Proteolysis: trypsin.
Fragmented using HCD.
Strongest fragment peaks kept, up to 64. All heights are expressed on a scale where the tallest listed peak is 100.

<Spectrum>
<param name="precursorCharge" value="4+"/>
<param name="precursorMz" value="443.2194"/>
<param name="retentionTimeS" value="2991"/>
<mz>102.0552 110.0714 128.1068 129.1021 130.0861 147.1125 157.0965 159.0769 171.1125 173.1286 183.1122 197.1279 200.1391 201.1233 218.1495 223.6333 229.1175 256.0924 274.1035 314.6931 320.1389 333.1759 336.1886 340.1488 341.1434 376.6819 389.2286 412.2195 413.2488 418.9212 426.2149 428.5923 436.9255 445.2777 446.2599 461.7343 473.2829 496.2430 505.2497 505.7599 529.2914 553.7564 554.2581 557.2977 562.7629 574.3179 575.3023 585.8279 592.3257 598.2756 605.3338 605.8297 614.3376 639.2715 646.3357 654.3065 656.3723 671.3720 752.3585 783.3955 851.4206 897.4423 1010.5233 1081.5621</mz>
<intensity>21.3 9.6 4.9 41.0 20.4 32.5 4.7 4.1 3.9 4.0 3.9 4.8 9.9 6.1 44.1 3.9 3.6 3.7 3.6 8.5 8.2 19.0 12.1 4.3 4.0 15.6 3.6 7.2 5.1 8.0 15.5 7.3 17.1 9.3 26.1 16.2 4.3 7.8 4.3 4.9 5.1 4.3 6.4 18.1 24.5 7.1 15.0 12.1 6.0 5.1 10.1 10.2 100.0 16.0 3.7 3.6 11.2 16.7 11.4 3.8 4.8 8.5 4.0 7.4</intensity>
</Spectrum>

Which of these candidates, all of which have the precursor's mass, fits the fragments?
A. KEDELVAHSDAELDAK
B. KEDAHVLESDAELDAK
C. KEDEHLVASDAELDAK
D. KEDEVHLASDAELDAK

C - KEDEHLVASDAELDAK. Matches (b and y ions) = 11 for A, 11 for B, 17 for C and 13 for D.

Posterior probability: 99%
Identified fragments:
102.0552  immonium E
110.0714  immonium H
129.1021  y1-H2O
130.0861  y1-NH3
147.1125  y1
159.0769  internal AS
171.1125  internal VA
200.1391  y2-H2O
201.1233  y2-NH3
218.1495  y2
223.6333  y4²⁺
229.1175  internal LD
256.0924  internal ASD-H2O
274.1035  internal ASD
320.1389  b5²⁺
333.1759  y3
376.6819  b6²⁺
426.2149  b7²⁺
446.2599  y4
461.7343  b8²⁺
496.2430  b9-H2O²⁺
505.2497  b9²⁺
553.7564  b10-H2O²⁺
562.7629  b10²⁺
575.3023  y5
598.2756  b11²⁺
639.2715  b5
646.3357  y6
752.3585  b6
851.4206  b7
Probably co-isolated: VGIRETPENLAK [z=3] - b2 157.0965, y4 445.2777, y5 574.3179, b6 656.3723, y6 671.3720